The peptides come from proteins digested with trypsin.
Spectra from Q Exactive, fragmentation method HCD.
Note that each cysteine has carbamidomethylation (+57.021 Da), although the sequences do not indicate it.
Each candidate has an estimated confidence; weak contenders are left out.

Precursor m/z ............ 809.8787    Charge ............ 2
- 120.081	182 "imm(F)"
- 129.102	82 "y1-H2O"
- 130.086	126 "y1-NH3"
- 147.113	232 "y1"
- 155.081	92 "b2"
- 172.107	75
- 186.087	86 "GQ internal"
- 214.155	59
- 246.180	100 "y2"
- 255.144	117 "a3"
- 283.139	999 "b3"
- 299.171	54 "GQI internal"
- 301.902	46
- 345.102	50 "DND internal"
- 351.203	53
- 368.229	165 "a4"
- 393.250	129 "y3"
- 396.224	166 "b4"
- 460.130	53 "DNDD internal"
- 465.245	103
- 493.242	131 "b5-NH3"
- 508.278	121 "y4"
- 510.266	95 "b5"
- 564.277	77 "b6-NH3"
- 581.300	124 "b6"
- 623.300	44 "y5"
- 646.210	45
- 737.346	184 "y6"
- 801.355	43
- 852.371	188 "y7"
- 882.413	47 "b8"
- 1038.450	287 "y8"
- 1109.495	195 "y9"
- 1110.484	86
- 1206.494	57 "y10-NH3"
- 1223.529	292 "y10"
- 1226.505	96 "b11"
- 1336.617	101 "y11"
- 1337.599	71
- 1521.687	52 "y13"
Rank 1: PGQINAWDNDDFVK
ID confidence: 0.99
Calculated mass: 1617.7423 Da; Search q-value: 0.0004; Observed mass: 1617.743 Da